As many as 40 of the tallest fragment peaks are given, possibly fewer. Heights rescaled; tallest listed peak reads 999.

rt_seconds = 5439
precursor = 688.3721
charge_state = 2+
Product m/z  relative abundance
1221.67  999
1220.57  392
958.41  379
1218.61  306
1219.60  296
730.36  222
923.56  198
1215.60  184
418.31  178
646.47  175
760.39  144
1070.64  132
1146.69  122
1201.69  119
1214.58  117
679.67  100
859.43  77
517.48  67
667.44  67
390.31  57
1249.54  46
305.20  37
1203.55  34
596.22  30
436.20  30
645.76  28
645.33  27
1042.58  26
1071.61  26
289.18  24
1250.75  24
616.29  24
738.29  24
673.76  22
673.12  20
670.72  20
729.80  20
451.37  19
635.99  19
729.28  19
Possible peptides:
1. (+304.21)-IVENYFMR, probability 99%
Monoisotopic mass: 1374.7290 Da
Error: +0.4 ppm
Share of listed intensity explained: 41%
Cleavages seen: 7 of 7
Species: Mus musculus
Cleavage: one end was not made by the enzyme
Order not shown by the fragments: none
Marked peaks:
m/z 289.18: y2-NH3
m/z 390.31: a1
m/z 418.31: b1
m/z 436.20: y3-NH3
m/z 517.48: b2
m/z 616.29: y4
m/z 646.47: b3
m/z 679.67: precursor-H2O++
m/z 730.36: y5
m/z 760.39: b4
m/z 859.43: y6
m/z 923.56: b5
m/z 958.41: y7
m/z 1042.58: a6
m/z 1070.64: b6
m/z 1071.61: b6 isotope
m/z 1201.69: b7

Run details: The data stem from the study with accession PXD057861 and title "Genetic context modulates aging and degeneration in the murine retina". Sampled organism(s): Mus musculus. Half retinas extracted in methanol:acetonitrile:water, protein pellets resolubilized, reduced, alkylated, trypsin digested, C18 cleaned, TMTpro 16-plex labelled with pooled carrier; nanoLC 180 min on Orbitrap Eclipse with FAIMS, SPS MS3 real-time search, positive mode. Experimental condition: material: retina; mixed conditions: nine mouse strains at 4, 12 and 18 months, both sexes, plus pooled carrier channel. Protein digestion was performed with trypsin. Setup: Orbitrap Eclipse, CID. Fragment tolerance: 0.5 m/z.